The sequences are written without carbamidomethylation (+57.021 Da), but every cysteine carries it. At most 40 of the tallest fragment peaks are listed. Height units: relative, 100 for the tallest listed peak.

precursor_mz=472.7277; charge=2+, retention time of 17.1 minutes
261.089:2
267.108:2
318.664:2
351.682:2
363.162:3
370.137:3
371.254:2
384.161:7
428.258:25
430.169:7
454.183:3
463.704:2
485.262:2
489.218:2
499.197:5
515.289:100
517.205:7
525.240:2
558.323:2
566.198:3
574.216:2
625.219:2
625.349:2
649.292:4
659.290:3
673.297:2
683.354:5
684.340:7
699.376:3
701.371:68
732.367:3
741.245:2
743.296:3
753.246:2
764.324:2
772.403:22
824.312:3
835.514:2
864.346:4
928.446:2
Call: GDAWSGVPR
How sure: almost certain
Modified residues: none
Mass error: -10.9 ppm
Share of listed intensity explained: 77%
Bond coverage: 6 of 8
Source protein: Vacuolar protein sorting-associated protein 17 (PDIGIT_LOCUS7819, A0A9W4UH22)
Location: 518-526
Protein's organism: Periconia digitata
Residues the ladder does not order: G1-D2, P8-R9
Matched peaks:
mz,ion
428.258,y4
515.289,y5 +S
701.371,y6 +W
772.403,y7 +A
430.169,b4
517.205,b5 +S
574.216,b6 +G
673.297,b7 +V
683.354,y6-H2O
684.340,y6-NH3
499.197,b5-H2O

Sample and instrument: Species sampled: Periconia digitata. Experimental condition: strain: Y3 (CNCM I-4278); material: mycelium. Proteins were digested with trypsin. Acquisition was done on timsTOF Pro.